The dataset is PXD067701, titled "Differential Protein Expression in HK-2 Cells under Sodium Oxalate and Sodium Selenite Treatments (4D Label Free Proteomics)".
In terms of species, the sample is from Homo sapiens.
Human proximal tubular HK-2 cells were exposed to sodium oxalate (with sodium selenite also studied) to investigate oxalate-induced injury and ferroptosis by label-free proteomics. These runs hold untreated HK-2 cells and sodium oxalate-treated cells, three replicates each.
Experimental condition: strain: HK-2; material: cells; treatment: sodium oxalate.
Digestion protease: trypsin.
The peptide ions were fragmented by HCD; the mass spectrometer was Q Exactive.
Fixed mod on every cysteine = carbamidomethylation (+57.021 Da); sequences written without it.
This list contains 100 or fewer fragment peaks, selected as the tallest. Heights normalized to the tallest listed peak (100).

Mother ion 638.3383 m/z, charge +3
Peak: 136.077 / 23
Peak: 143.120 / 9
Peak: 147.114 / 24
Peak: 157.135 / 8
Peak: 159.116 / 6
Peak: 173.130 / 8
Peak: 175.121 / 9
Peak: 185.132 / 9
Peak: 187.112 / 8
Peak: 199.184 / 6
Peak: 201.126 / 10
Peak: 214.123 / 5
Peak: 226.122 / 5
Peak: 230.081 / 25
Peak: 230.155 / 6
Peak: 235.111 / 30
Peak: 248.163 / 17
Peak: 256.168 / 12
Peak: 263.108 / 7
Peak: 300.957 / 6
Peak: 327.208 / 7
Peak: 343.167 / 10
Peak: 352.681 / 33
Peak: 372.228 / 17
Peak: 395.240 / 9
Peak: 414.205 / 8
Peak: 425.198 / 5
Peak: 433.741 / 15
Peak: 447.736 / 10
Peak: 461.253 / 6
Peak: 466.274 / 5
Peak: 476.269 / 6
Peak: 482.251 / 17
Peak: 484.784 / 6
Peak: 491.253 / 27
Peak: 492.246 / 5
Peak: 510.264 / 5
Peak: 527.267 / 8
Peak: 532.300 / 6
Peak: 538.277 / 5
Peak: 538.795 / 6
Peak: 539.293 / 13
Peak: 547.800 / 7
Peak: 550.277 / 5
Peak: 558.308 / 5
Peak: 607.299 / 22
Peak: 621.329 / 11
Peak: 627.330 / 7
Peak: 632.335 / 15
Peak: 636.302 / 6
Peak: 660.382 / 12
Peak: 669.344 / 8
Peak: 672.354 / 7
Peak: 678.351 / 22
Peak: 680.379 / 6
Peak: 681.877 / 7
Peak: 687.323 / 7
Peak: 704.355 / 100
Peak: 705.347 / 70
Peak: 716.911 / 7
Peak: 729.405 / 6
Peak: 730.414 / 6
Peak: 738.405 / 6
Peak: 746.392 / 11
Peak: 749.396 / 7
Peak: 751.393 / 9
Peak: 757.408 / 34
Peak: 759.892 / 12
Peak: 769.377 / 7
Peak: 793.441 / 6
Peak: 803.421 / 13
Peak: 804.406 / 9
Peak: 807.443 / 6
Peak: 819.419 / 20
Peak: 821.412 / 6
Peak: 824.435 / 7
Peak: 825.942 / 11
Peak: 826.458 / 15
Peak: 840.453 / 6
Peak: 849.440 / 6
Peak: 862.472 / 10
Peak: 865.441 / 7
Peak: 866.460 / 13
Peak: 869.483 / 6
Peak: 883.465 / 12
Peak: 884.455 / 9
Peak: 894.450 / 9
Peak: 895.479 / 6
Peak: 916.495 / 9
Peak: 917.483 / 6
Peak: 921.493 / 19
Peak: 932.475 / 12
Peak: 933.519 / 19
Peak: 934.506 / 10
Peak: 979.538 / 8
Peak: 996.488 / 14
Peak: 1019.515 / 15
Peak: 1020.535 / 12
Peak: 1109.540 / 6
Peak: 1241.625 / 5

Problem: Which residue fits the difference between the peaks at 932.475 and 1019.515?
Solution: Observed difference: 87.040. Matching residue: serine (S). Residue mass: 87.032.

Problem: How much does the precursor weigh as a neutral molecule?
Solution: (m/z − 1.00728) × 3 = 1911.993 Da.

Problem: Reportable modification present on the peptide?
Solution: No.

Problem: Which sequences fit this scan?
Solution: DFLRPQHSLFNYFTK
Match probability: 0.99

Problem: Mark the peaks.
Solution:
- 757.41: b6
- 235.11: a2
- 491.25: b8(2+)
- 147.11: y1
- 136.08: imm(Y)
- 678.35: b11(2+)
- 819.42: y6
- 248.16: y2
- 482.25: b8-18(2+)
- 1019.52: y8
- 632.34: parent-18(3+)
- 932.48: y7
- 759.89: b12(2+)
- 621.33: b10(2+)
- 825.94: y13(2+)
- 447.74: b7(2+)
- 894.45: b7
- 669.34: b11-18(2+)
- 547.80: b9(2+)
- 263.11: b2
- 532.30: b4
- 729.41: a6
- 230.16: y2-18
- 538.80: b9-18(2+)
- 510.26: y8(2+)
- 1241.63: b10

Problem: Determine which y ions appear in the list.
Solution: y1, y2, y6, y7, y8 and y13.

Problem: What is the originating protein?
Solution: Splicing factor 3A subunit 1 (SF3A1, Q15459), residues 196 to 210.

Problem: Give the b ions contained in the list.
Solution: b2, b4, b6, b7, b8, b9, b10, b11 and b12.

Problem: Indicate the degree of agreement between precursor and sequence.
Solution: Since the calculated m/z is 638.3283, the error works out to +15.6 ppm.